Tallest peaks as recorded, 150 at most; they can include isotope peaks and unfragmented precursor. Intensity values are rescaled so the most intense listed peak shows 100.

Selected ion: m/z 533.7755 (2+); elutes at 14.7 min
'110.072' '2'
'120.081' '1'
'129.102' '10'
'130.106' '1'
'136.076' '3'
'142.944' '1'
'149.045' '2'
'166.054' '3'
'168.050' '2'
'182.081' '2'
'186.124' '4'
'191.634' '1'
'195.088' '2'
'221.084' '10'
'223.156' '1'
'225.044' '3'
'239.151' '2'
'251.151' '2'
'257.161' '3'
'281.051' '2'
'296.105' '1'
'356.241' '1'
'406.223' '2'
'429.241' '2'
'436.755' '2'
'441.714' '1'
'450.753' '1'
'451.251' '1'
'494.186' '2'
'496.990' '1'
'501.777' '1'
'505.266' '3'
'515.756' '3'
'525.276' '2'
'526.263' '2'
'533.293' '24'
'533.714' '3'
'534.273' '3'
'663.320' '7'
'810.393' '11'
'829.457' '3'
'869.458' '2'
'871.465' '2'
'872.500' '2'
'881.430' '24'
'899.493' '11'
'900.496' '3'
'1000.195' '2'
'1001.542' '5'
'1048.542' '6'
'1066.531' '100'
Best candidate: GKAFHRSTY
Confidence: 0.99
PTMs: none; Elemental formula: C48H71N15O13; Share of listed intensity explained: 22%; Cleavages seen: 6 of 8; Order not fixed by the main ion series: R6-T8
Labelled peaks:
  110.072 imm. H
  120.081 imm. F
  136.076 imm. Y
  182.081 y1
  186.124 b2
  239.151 b3-18
  257.161 b3
  505.266 y8(2+)
  526.263 y4
  663.320 y5
  810.393 y6
  881.430 y7

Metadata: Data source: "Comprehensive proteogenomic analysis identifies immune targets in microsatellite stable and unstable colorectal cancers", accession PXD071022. Sample species: Homo sapiens. The sample: material: primary tumor tissue (colon); clinical group: colorectal adenocarcinoma; extract: HLA class I peptides (W6/32 immunoprecipitation). The peptides under study were measured in the absence of a protease digestion step. Analysis was carried out on Orbitrap Ascend.